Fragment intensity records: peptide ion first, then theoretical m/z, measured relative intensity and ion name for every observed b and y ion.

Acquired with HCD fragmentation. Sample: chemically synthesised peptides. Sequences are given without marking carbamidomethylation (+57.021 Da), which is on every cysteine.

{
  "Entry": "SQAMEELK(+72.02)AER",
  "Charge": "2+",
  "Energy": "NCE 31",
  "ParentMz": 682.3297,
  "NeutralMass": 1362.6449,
  "mz": [175.119, 216.098, 287.135, 304.162, 375.199, 418.175, 547.218, 575.315, 595.274, 676.261, 688.399, 817.441, 946.484, 1060.498, 1077.525, 1148.562],
  "rel": [21, 100, 74, 5, 25, 2, 2, 27, 1, 2, 22, 31, 59, 5, 50, 77],
  "assignment": ["y(1)", "b(2)", "b(3)", "y(2)", "y(3)", "b(4)", "b(5)", "y(4)", "b(10)++", "b(6)", "y(5)", "y(6)", "y(7)", "b(9)", "y(8)", "y(9)"]
}

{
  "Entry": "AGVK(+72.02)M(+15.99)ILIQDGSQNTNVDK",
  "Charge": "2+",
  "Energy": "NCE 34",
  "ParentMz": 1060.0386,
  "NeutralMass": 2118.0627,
  "mz": [129.066, 147.113, 228.134, 262.140, 361.208, 428.250, 475.251, 575.286, 576.299, 651.342, 688.370, 690.342, 772.899, 801.454, 818.400, 905.432, 914.538, 962.454, 1077.481, 1205.539, 1318.623, 1431.707, 1544.792],
  "rel": [6, 16, 20, 42, 14, 63, 30, 100, 51, 7, 51, 43, 12, 40, 14, 13, 11, 84, 53, 77, 99, 69, 40],
  "assignment": ["b(2)", "y(1)", "b(3)", "y(2)", "y(3)", "b(4)", "y(4)", "b(5)", "y(5)", "b(12)++", "b(6)", "y(6)", "y(14)++", "b(7)", "y(7)", "y(8)", "b(8)", "y(9)", "y(10)", "y(11)", "y(12)", "y(13)", "y(14)"]
}

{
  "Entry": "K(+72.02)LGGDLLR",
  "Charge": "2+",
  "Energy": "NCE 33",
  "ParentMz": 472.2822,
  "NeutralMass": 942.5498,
  "mz": [175.119, 288.203, 314.207, 371.229, 401.287, 428.250, 516.314, 543.277, 573.336, 630.357, 743.441],
  "rel": [17, 2, 3, 2, 17, 2, 2, 1, 5, 100, 37],
  "assignment": ["y(1)", "y(2)", "b(2)", "b(3)", "y(3)", "b(4)", "y(4)", "b(5)", "y(5)", "y(6)", "y(7)"]
}

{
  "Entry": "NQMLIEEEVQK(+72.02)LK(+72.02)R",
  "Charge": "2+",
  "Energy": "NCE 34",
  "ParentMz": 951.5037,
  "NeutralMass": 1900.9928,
  "mz": [175.119, 243.109, 374.149, 375.235, 487.233, 488.319, 688.435, 816.494, 915.562, 1044.605, 1173.647, 1302.690, 1415.774, 1528.858, 1659.899],
  "rel": [100, 85, 53, 14, 13, 8, 10, 13, 15, 20, 34, 86, 58, 29, 22],
  "assignment": ["y(1)", "b(2)", "b(3)", "y(2)", "b(4)", "y(3)", "y(4)", "y(5)", "y(6)", "y(7)", "y(8)", "y(9)", "y(10)", "y(11)", "y(12)"]
}

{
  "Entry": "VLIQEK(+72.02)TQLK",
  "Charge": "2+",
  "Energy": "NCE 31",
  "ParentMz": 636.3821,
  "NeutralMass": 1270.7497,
  "mz": [147.113, 213.160, 260.197, 326.244, 345.213, 388.255, 409.735, 454.302, 473.764, 489.303, 530.306, 583.345, 586.848, 689.419, 818.462, 946.520, 1012.567, 1059.604, 1125.651, 1172.688],
  "rel": [17, 100, 8, 10, 1, 11, 1, 2, 10, 17, 15, 1, 3, 21, 48, 57, 1, 54, 1, 5],
  "assignment": ["y(1)", "b(2)", "y(2)", "b(3)", "y(5)++", "y(3)", "y(6)++", "b(4)", "y(7)++", "y(4)", "y(8)++", "b(5)", "y(9)++", "y(5)", "y(6)", "y(7)", "b(8)", "y(8)", "b(9)", "y(9)"]
}

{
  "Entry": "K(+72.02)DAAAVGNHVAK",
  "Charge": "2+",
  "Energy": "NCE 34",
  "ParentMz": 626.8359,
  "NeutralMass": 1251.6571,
  "mz": [147.113, 218.150, 316.150, 317.218, 362.709, 387.187, 398.227, 433.746, 454.277, 458.225, 468.730, 469.264, 518.265, 526.778, 529.262, 568.320, 625.342, 628.330, 724.410, 795.447, 799.394, 866.484, 936.453, 937.521, 1035.522, 1052.548, 1106.559],
  "rel": [13, 19, 71, 9, 2, 100, 2, 1, 15, 23, 9, 2, 2, 1, 12, 6, 58, 4, 49, 67, 3, 47, 7, 60, 11, 42, 5],
  "assignment": ["y(1)", "y(2)", "b(2)", "y(3)", "y(7)++", "b(3)", "y(8)++", "y(9)++", "y(4)", "b(4)", "b(9)++", "y(10)++", "b(10)++", "y(11)++", "b(5)", "y(5)", "y(6)", "b(6)", "y(7)", "y(8)", "b(8)", "y(9)", "b(9)", "y(10)", "b(10)", "y(11)", "b(11)"]
}

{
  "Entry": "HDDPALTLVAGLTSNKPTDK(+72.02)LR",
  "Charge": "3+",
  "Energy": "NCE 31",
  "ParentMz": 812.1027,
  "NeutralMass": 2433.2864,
  "mz": [175.119, 253.093, 288.203, 302.177, 368.120, 375.674, 401.227, 432.217, 481.751, 488.319, 517.269, 536.210, 545.780, 616.336, 649.294, 672.878, 701.388, 750.342, 801.446, 817.431, 863.426, 865.957, 893.507, 929.541, 962.494, 1033.531, 1034.094, 1043.584, 1090.553, 1091.608, 1130.595, 1130.616, 1149.121, 1231.664, 1304.684, 1344.748, 1401.770, 1472.807, 1571.875],
  "rel": [100, 27, 7, 7, 19, 2, 16, 4, 12, 9, 9, 1, 1, 12, 2, 7, 16, 16, 53, 6, 13, 1, 1, 5, 8, 4, 20, 7, 5, 2, 11, 11, 4, 7, 1, 1, 15, 6, 2],
  "assignment": ["y(1)", "b(2)", "y(2)", "y(4)++", "b(3)", "b(7)++", "y(6)++", "b(8)++", "b(9)++", "y(3)", "b(10)++", "b(5)", "b(11)++", "y(10)++", "b(6)", "y(11)++", "y(12)++", "b(7)", "y(6)", "b(16)++", "b(8)", "b(17)++", "y(16)++", "y(7)", "b(9)", "b(10)", "y(19)++", "y(8)", "b(11)", "y(20)++", "b(21)++", "y(9)", "y(21)++", "y(10)", "b(13)", "y(11)", "y(12)", "y(13)", "y(14)"]
}

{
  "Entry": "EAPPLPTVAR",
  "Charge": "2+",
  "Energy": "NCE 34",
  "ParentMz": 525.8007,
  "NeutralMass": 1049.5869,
  "mz": [175.119, 201.087, 246.156, 272.166, 298.140, 328.708, 345.224, 377.235, 395.193, 425.761, 446.272, 543.325, 656.409, 753.462, 850.515],
  "rel": [10, 5, 1, 9, 1, 1, 1, 10, 1, 100, 2, 62, 12, 62, 15],
  "assignment": ["y(1)", "b(2)", "y(2)", "y(5)++", "b(3)", "y(6)++", "y(3)", "y(7)++", "b(4)", "y(8)++", "y(4)", "y(5)", "y(6)", "y(7)", "y(8)"]
}

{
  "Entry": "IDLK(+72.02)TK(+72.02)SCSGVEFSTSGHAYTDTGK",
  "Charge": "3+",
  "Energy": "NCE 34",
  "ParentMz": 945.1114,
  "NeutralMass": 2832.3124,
  "mz": [147.113, 204.134, 229.118, 305.182, 342.202, 420.209, 446.712, 518.738, 521.257, 542.318, 612.778, 643.366, 684.320, 686.312, 750.834, 755.357, 828.879, 872.395, 892.416, 949.437, 1036.469, 1137.517, 1224.549, 1371.618, 1500.660, 1599.729, 1656.750, 1743.782],
  "rel": [24, 34, 79, 97, 35, 29, 7, 6, 55, 28, 14, 15, 60, 15, 8, 67, 11, 14, 34, 47, 56, 59, 100, 73, 68, 17, 21, 16],
  "assignment": ["y(1)", "y(2)", "b(2)", "y(3)", "b(3)", "y(4)", "y(8)++", "y(10)++", "y(5)", "b(4)", "y(12)++", "b(5)", "y(6)", "y(13)++", "y(14)++", "y(7)", "y(16)++", "y(17)++", "y(8)", "y(9)", "y(10)", "y(11)", "y(12)", "y(13)", "y(14)", "y(15)", "y(16)", "y(17)"]
}

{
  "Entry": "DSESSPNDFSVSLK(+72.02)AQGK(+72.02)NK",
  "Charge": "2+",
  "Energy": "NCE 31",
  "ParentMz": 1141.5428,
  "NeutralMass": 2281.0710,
  "mz": [147.113, 203.066, 261.156, 332.109, 419.141, 461.272, 506.173, 518.293, 646.352, 717.389, 832.296, 911.411, 917.505, 932.476, 1030.589, 1117.621, 1216.690, 1303.722, 1365.580, 1679.860],
  "rel": [21, 7, 31, 29, 10, 8, 11, 83, 64, 100, 39, 9, 77, 17, 40, 32, 4, 48, 13, 9],
  "assignment": ["y(1)", "b(2)", "y(2)", "b(3)", "b(4)", "y(3)", "b(5)", "y(4)", "y(5)", "y(6)", "b(8)", "b(17)++", "y(7)", "y(16)++", "y(8)", "y(9)", "y(10)", "y(11)", "b(13)", "y(14)"]
}

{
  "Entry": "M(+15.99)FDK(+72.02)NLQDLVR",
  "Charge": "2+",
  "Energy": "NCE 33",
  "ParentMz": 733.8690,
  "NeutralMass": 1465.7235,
  "mz": [175.119, 274.187, 295.111, 387.271, 410.138, 502.298, 529.304, 610.254, 630.357, 660.351, 724.297, 743.441, 837.381, 857.484, 1057.600, 1172.627, 1319.695],
  "rel": [46, 18, 29, 38, 25, 36, 3, 8, 53, 4, 4, 55, 6, 86, 64, 100, 19],
  "assignment": ["y(1)", "y(2)", "b(2)", "y(3)", "b(3)", "y(4)", "y(8)++", "b(4)", "y(5)", "y(10)++", "b(5)", "y(6)", "b(6)", "y(7)", "y(8)", "y(9)", "y(10)"]
}